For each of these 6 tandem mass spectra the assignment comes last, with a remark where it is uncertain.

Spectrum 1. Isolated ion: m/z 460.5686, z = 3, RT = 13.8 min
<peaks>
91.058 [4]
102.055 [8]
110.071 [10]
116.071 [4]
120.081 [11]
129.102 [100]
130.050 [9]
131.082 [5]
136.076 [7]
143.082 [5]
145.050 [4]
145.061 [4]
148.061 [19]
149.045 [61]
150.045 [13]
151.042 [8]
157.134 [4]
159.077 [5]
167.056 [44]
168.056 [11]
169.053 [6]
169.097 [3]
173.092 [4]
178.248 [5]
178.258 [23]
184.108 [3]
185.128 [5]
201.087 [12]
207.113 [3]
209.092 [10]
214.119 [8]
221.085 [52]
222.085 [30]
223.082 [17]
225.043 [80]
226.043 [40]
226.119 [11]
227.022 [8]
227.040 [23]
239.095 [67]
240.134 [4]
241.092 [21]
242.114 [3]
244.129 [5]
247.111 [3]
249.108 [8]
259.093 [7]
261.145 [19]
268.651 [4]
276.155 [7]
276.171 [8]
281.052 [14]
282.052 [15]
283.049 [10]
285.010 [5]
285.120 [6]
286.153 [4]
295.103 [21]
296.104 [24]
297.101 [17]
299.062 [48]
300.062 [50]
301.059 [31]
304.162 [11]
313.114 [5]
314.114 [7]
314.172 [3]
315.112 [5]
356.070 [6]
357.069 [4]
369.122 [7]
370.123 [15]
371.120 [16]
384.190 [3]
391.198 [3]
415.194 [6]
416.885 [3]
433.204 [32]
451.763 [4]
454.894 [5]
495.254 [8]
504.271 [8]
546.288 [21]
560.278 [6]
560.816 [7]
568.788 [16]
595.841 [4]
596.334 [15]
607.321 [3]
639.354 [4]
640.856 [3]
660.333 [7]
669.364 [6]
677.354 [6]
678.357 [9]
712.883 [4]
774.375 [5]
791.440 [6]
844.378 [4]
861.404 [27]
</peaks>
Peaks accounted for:
148.06 → y1
304.16 → y2
433.20 → y3
546.29 → y4
660.33 → y5
774.38 → y6
861.40 → y7
495.25 → y8^2
568.79 → y9^2
244.13 → b2
391.20 → b3
130.05 → y1-H2O
286.15 → y2-H2O
415.19 → y3-H2O
844.38 → y7-NH3
560.28 → y9-NH3^2
226.12 → b2-H2O
454.89 → prec-NH3^3
102.06 → immonium E
120.08 → immonium F
Rank 1: DKFKSNNLERE [99%]
Mods: none | Calculated mass: 1378.6841 Da | Precursor mass error: -0.1 ppm | Share of listed intensity explained: 16%

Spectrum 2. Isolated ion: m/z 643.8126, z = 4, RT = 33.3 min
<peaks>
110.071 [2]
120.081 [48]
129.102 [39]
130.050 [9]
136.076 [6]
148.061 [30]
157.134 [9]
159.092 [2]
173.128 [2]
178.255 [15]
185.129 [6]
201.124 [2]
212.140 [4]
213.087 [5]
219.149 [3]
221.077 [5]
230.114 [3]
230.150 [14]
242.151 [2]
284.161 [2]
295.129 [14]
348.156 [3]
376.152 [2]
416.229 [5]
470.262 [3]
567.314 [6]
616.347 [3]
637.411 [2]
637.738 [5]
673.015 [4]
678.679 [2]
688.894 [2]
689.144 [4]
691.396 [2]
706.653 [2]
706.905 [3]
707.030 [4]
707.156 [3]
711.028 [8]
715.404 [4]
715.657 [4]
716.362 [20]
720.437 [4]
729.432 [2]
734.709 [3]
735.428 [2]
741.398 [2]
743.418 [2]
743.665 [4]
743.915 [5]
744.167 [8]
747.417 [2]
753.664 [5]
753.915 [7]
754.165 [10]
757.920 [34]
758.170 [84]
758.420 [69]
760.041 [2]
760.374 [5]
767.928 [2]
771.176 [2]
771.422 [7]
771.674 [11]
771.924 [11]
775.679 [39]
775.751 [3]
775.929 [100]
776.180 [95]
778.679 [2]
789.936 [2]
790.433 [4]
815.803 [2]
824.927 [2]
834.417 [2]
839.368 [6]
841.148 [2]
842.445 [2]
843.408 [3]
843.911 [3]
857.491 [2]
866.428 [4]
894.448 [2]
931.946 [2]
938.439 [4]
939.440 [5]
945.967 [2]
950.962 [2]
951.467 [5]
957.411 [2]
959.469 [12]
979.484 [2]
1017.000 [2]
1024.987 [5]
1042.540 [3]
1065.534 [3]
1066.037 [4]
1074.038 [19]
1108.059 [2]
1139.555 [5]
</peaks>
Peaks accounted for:
148.06 → y1
295.13 → y2
230.15 → b2
416.23 → b3
616.35 → b5
729.43 → b6
857.49 → b7
1074.04 → b18^2
716.36 → b18^3
1139.56 → b19^2
760.04 → b19^3
130.05 → y1-H2O
212.14 → b2-H2O
1065.53 → b18-NH3^2
120.08 → immonium F
159.09 → immonium W
760.37 → b19^3 M+1
1066.04 → b18-NH3^2 M+1
Rank 1: TKWSLLQQQKTARSNM[Oxidation]DNMFE [70%]; alternatively TKWSLLQQQKTARSNMDNM[Oxidation]FE [20%]
These differ only in where the modification sits.

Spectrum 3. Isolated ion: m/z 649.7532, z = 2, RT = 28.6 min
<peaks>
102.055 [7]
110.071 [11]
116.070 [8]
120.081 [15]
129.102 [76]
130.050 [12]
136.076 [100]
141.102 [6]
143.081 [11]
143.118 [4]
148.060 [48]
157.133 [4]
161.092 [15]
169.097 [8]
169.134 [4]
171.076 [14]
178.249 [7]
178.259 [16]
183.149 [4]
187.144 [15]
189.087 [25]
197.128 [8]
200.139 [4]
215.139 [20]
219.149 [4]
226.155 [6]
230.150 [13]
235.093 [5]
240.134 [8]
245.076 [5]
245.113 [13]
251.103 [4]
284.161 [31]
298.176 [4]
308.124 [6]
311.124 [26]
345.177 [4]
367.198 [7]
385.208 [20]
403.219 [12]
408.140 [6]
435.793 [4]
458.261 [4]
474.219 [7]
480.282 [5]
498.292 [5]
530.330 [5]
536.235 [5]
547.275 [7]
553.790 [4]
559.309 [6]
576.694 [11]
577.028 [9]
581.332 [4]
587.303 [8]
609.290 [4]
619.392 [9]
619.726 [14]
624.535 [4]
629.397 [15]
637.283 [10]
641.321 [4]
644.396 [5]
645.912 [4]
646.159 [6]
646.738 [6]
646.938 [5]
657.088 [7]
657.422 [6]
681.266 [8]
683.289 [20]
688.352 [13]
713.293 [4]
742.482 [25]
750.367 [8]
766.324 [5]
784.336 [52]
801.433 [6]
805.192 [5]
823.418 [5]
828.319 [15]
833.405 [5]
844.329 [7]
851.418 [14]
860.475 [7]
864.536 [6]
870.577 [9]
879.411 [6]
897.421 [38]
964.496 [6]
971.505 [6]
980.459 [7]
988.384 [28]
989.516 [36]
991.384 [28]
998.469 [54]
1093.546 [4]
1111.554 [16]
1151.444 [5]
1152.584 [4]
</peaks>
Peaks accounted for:
148.06 → y1
311.12 → y2
713.29 → y5
828.32 → y6
991.38 → y7
308.12 → b3
988.38 → b8
1151.44 → b9
130.05 → y1-H2O
408.14 → y3-H2O
102.06 → immonium E
136.08 → immonium Y
Rank 1: SGYYDRMDYE [99%]
Mods: none | Calculated mass: 1297.4921 Da | Precursor mass error: -0.2 ppm | Share of listed intensity explained: 23%

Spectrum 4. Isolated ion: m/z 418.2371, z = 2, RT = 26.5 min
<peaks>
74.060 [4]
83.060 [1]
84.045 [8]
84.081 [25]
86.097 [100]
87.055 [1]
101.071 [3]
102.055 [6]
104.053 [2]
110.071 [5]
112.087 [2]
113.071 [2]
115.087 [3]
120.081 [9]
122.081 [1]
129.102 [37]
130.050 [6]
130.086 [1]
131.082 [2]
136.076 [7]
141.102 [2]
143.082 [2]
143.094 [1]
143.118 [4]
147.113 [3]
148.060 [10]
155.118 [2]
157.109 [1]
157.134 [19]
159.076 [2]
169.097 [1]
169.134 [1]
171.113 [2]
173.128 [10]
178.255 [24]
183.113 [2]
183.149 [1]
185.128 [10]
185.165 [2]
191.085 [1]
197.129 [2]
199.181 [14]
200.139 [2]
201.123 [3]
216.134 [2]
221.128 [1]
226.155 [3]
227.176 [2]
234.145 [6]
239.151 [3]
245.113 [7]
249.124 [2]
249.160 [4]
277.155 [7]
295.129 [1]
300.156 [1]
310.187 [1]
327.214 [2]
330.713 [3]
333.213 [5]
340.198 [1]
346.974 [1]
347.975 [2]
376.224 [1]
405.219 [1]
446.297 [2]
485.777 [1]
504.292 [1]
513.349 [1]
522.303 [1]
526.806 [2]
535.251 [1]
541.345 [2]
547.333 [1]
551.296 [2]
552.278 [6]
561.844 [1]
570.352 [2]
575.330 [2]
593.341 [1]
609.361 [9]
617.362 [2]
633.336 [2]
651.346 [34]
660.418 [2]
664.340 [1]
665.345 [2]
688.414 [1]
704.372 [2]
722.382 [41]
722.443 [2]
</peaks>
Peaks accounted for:
148.06 → y1
295.13 → y2
552.28 → y4
651.35 → y5
722.38 → y6
185.13 → b2
541.35 → b5
688.41 → b6
130.05 → y1-H2O
535.25 → y4-NH3
633.34 → y5-H2O
704.37 → y6-H2O
157.13 → a2
513.35 → a5
660.42 → a6
143.12 → int. AV-CO
171.11 → int. AV
221.13 → int. TF-CO
249.12 → int. TF
327.21 → int. AVR
504.29 → int. VRTF
74.06 → immonium T
84.05 → immonium E-H2O
86.10 → immonium L/I
102.06 → immonium E
112.09 → immonium R-NH3
120.08 → immonium F
Rank 1: LAVRTFE [99%]
Mods: none | Calculated mass: 834.4600 Da | Precursor mass error: -0.4 ppm | Share of listed intensity explained: 53%

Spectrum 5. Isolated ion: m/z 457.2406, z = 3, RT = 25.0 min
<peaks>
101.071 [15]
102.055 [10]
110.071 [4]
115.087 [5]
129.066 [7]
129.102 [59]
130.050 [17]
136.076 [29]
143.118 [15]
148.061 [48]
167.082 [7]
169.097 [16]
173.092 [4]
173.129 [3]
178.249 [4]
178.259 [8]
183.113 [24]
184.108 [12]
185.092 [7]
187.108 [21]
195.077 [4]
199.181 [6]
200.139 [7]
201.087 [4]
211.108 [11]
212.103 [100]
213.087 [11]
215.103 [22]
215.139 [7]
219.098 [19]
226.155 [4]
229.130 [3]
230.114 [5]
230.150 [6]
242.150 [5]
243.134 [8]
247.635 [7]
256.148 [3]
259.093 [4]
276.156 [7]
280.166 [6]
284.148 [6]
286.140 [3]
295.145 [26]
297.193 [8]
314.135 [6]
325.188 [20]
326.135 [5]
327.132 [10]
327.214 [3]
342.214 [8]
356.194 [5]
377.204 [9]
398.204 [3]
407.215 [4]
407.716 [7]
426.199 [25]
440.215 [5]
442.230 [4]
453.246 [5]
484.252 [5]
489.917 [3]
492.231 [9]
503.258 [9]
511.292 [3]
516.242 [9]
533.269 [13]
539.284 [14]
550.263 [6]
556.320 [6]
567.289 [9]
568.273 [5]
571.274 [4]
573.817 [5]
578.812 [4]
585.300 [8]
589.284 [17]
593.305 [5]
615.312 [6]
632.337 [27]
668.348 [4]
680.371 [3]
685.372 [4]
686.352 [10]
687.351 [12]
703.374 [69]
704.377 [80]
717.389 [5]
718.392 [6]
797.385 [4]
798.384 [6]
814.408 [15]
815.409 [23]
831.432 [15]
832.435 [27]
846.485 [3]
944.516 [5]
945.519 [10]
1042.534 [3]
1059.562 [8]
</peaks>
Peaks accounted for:
148.06 → y1
533.27 → y4
632.34 → y5
703.37 → y6
831.43 → y7
944.52 → y8
215.10 → b2
426.20 → b4
539.28 → b5
130.05 → y1-H2O
259.09 → y2-NH3
516.24 → y4-NH3
615.31 → y5-NH3
686.35 → y6-NH3
814.41 → y7-NH3
407.22 → y7-H2O^2
187.11 → a2
398.20 → a4
511.29 → a5
325.19 → int. PNI
327.13 → int. DPN
327.21 → int. AVR
356.19 → int. NIQ
440.22 → int. DPNI
453.25 → int. PNIQ
101.07 → immonium Q
102.06 → immonium E
Rank 1: VDPNIQAVRTQE [99%]
Mods: none | Calculated mass: 1368.6997 Da | Precursor mass error: +0.2 ppm | Share of listed intensity explained: 33%

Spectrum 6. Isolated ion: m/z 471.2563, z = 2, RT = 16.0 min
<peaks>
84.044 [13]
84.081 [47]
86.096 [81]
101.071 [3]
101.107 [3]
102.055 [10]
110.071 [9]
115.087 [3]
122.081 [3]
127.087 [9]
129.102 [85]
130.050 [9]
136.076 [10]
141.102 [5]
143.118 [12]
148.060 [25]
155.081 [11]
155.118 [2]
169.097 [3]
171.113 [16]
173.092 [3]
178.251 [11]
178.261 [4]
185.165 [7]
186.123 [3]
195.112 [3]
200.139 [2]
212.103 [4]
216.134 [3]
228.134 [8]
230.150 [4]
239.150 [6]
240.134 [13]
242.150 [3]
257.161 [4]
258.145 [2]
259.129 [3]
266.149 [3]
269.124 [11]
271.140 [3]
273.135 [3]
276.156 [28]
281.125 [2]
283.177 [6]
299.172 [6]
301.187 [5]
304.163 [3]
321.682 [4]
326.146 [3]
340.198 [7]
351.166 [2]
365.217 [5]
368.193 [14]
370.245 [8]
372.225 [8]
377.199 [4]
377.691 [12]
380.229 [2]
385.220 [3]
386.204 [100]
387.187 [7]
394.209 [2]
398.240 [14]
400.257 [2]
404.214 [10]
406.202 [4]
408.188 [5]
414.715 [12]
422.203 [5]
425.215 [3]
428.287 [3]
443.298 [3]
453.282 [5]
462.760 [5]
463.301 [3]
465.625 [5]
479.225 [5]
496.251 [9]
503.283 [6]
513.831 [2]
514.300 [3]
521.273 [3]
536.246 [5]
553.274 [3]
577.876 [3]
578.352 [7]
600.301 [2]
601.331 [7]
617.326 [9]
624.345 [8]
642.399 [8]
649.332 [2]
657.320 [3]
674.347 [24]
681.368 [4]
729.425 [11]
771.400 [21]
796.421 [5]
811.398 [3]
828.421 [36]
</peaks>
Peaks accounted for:
148.06 → y1
276.16 → y2
404.21 → y3
503.28 → y4
617.33 → y5
674.35 → y6
771.40 → y7
386.20 → y7^2
828.42 → y8
414.72 → y8^2
171.11 → b2
130.05 → y1-H2O
258.15 → y2-H2O
259.13 → y2-NH3
387.19 → y3-NH3
600.30 → y5-NH3
657.32 → y6-NH3
377.20 → y7-H2O^2
377.69 → y7-NH3^2
811.40 → y8-NH3
406.20 → y8-NH3^2
422.20 → b5-NH3
521.27 → b6-NH3
649.33 → b7-NH3
143.12 → a2
127.09 → int. GP-CO
155.08 → int. GP
200.14 → int. VQ-CO
212.10 → int. GPG
228.13 → int. VQ
257.16 → int. QK
269.12 → int. PGN
271.14 → int. GNV
326.15 → int. GPGN
368.19 → int. PGNV
496.25 → int. PGNVQ
624.35 → int. PGNVQK
84.04 → immonium E-H2O
84.08 → immonium K-NH3
86.10 → immonium L/I
101.07 → immonium Q
101.11 → immonium K
102.06 → immonium E
Rank 1: LGPGNVQKE [99%]
Mods: none | Calculated mass: 940.4978 Da | Precursor mass error: +0.3 ppm | Share of listed intensity explained: 62%

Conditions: Species sampled: Homo sapiens. Protein cleavage by Glu-C. Peptides were fragmented with HCD and the spectra were recorded on Orbitrap Fusion Lumos.